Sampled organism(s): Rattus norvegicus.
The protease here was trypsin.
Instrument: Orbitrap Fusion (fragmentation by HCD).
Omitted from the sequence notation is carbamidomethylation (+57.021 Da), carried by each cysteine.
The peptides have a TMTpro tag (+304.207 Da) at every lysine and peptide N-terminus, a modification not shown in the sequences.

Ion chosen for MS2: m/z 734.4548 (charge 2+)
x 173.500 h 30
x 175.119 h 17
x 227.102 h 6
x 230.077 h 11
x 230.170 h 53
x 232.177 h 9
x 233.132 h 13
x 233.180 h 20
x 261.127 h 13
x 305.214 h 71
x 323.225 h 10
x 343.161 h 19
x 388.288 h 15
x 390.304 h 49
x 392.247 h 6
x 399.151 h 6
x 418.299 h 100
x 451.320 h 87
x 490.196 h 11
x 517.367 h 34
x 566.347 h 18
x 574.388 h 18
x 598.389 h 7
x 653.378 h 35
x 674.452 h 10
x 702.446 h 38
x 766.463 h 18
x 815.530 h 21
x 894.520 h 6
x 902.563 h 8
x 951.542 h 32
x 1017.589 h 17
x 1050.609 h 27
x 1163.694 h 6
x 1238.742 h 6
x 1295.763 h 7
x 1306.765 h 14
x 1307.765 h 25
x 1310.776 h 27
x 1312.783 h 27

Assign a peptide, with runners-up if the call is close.
#1 IVGQLSDK [very strong]

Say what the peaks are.
- 451.320: y(1)
- 566.347: y(2)
- 653.378: y(3)
- 766.463: y(4)
- 894.520: y(5)
- 951.542: y(6)
- 1050.609: y(7)
- 418.299: b(1)
- 517.367: b(2)
- 574.388: b(3)
- 702.446: b(4)
- 815.530: b(5)
- 902.563: b(6)
- 1017.589: b(7)
- 390.304: a(1)
- 674.452: a(4)
- 305.214: tag ion

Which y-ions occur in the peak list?
y1, y2, y3, y4, y5, y6 and y7.

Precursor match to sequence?
Theoretical m/z 734.4550; mass error -0.2 ppm.

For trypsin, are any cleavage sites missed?
Zero missed sites.

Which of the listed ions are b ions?
b1, b2, b3, b4, b5, b6 and b7.